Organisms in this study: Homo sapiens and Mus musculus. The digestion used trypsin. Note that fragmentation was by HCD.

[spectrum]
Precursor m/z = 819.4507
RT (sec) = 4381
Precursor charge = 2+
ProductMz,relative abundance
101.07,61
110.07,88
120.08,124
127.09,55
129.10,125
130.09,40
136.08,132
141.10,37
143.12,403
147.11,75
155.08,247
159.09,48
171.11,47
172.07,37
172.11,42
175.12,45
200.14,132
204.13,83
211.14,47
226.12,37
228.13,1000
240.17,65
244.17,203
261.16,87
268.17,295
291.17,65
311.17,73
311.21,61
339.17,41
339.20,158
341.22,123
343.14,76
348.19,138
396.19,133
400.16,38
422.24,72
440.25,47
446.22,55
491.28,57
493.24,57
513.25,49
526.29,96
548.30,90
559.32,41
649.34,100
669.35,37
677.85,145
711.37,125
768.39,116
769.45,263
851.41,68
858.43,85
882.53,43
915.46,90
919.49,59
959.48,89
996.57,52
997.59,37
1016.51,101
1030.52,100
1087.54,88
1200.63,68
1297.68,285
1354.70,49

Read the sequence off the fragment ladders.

Converting the precursor at m/z 819.4507 (2+) to neutral mass gives 1636.887 Da.

y ladder, read from the C-terminal end, beginning with water plus a proton (19.018):
y1 147.11: +128.09 = K
y2 204.13: +57.02 = G
y3 291.17: +87.04 = S
y5 491.28: +200.11 = a gap that fits L/I + S, or T + V (order open)
y7 711.37: +220.09 = a gap that fits G + Y (order open)
y8 858.43: +147.06 = F
y9 959.48: +101.05 = T
y10 1030.52: +71.04 = A
y12 1200.63: +170.11 = a gap that fits A + V, or G + L/I (order open)
y13 1297.68: +97.05 = P
End of the y ladder to MH+: 340.21 = an unresolved gap

b series from the N-terminal end, starting value H+ (1.007):
b1 171.11: +170.10 = L/I with the terminal +57.02
b2 228.13: +57.02 = G
b3 341.22: +113.09 = L/I

The steps fix [Carbamidomethyl]-LGLP[170.11 Da]ATF[220.09 Da][200.11 Da]SGK, where a mass stands for residues that they leave open. Any L could be I.

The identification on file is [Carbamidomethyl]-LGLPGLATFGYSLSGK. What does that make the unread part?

170.11 = GL (calculated 170.106)
220.09 = GY (calculated 220.085)
200.11 = SL (calculated 200.116)
The whole peptide comes to 1636.882 Da, against 1636.887 measured.

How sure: 85%
Matched peaks: 228.13: b2, 143.12: a1, 268.17: int GLP, 1297.68: y13, 155.08: int PG, 339.20: int PGLA, 136.08: immonium Y, 200.14: a2, 129.10: y1-18, 711.37: y7, 120.08: immonium F, 341.22: b3, 1030.52: y10, 649.34: y13^2+, 959.48: y9, 858.43: y8, 204.13: y2, 147.11: y1, 1200.63: y12, 291.17: y3, 491.28: y5, 127.09: int PG-28, 440.25: int PGLAT, 211.14: int LP, 171.11: b1, 130.09: y1-17